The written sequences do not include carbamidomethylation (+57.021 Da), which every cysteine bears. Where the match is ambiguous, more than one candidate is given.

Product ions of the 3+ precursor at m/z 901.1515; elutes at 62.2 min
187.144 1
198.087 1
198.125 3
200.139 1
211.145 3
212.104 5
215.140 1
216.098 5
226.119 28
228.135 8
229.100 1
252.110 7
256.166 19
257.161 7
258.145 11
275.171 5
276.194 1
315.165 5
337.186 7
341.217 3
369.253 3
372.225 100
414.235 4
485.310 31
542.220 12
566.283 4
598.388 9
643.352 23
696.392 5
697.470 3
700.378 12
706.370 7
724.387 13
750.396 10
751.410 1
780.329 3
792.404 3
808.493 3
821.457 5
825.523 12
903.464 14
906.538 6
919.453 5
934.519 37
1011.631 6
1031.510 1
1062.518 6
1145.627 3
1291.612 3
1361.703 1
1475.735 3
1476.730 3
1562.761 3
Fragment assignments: 372.225 = y3 | 934.519 = b9 | 485.310 = y4 | 226.119 = int(PQ) | 256.166 = b3 | 724.387 = b7 | 542.220 = int(PNTND) | 825.523 = y7 | 258.145 = y2-NH3 | 598.388 = y5 | 228.135 = int(VQ) | 706.370 = b7-H2O | 257.161 = y2-H2O | 1011.631 = y9 | 696.392 = a7 | 275.171 = y2 | 315.165 = int(QSV) | 216.098 = int(NT) | 212.104 = int(PN) | 414.235 = int(SVQV) | 211.145 = int(PI) | 1476.730 = b14 iso1 | 1475.735 = b14 | 697.470 = y6 | 1145.627 = b11 | 808.493 = y7-NH3 | 341.217 = int(QVI) | 198.125 = int(PQ-CO) | 369.253 = b4 | 1562.761 = b15 | 200.139 = int(VQ-CO) | 198.087 = int(NT-H2O)
Sequence: AIAIMSHPIPNTNDSQSVQVILPQK (almost certain)
Precursor mass error: +2.1 ppm
Explained intensity: 76%
Bonds covered: 14 of 24
Precursor neutral mass: 2700.433 Da

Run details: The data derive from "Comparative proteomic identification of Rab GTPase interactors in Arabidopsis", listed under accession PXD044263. Source organism: Arabidopsis thaliana. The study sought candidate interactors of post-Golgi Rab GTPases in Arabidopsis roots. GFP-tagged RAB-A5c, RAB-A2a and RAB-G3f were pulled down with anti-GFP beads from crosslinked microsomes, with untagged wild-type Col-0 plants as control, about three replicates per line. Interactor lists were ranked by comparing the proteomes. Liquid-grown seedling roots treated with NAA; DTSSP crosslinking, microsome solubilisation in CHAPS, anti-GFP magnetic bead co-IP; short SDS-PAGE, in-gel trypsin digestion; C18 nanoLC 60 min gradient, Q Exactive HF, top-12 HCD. Recorded for this sample: strain: Col-0; material: roots; treatment: naphthyl acetic acid; dose: 5 µM; time: 3 days after treatment (17 days growth); medium: 0.3x Murashige and Skoog, 1% sucrose, liquid; extract: anti-GFP co-immunoprecipitation of crosslinked microsomes. The proteins were cleaved with trypsin.